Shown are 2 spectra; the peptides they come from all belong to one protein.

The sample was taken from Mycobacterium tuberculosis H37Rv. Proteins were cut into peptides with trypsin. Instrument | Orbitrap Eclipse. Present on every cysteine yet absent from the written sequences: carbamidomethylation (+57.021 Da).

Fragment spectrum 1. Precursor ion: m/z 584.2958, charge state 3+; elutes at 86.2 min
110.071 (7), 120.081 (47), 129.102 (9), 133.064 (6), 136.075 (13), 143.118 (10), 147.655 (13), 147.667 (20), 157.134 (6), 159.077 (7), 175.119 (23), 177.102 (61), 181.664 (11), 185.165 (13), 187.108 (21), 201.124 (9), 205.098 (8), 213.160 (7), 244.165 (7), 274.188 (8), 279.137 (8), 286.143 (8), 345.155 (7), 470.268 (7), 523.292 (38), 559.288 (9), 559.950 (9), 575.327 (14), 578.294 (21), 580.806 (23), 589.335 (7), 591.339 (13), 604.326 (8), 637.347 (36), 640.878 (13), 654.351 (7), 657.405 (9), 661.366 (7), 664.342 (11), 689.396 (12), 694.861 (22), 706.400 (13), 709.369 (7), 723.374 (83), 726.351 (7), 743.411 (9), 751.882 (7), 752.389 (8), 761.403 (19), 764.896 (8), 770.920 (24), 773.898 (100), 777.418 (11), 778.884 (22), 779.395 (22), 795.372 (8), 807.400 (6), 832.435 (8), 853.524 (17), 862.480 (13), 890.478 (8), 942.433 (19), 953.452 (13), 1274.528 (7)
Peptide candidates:
#1 GFTGDLDSVRNELATR | near certain, 99%
Peak identities: 773.898 [y14++]; 723.374 [y13++]; 177.102 [a2]; 120.081 [imm F]; 523.292 [y9++]; 637.347 [y11++]; 580.806 [y10++]; 175.119 [y1]; 694.861 [y12++]; 578.294 [p-H2O+++]; 187.108 [int. SV]; 764.896 [y14-H2O++]; 205.098 [b2]; 286.143 [int. GDL]; 345.155 [b4-H2O]; 589.335 [y5]; 159.077 [int. TG]

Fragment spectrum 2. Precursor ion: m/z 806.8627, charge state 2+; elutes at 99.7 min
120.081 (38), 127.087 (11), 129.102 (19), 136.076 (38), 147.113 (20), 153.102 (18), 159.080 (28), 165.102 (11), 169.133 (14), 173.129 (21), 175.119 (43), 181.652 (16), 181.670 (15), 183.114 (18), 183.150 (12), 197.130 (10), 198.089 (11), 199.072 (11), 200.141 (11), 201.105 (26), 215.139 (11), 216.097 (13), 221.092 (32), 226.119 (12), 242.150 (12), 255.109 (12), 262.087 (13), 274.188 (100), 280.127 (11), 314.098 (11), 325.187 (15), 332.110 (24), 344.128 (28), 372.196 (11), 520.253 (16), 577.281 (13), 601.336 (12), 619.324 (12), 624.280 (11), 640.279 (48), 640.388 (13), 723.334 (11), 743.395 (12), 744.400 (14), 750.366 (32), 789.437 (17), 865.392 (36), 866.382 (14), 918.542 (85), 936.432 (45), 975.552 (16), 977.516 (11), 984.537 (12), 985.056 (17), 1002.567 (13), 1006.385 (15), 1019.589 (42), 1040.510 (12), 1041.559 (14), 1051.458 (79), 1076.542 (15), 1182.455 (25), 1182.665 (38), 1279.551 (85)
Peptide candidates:
#1 YGLPMDADMVMDVR | near certain, 99%
Peak identities: 274.188 [y2]; 1279.551 [y11]; 1051.458 [y9]; 640.279 [y11++]; 936.432 [y8]; 175.119 [y1]; 136.076 [imm Y]; 865.392 [y7]; 221.092 [b2]; 750.366 [y6]; 344.128 [int. PMD]; 520.253 [y4]; 619.324 [y5]

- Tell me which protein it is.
  Nucleotide-binding protein Rv1421 (Rv1421, P9WFQ3).

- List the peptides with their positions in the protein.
  GFTGDLDSVRNELATR (80-95), YGLPMDADMVMDVR (189-202).

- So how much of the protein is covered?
  30 out of 301 residues (10%).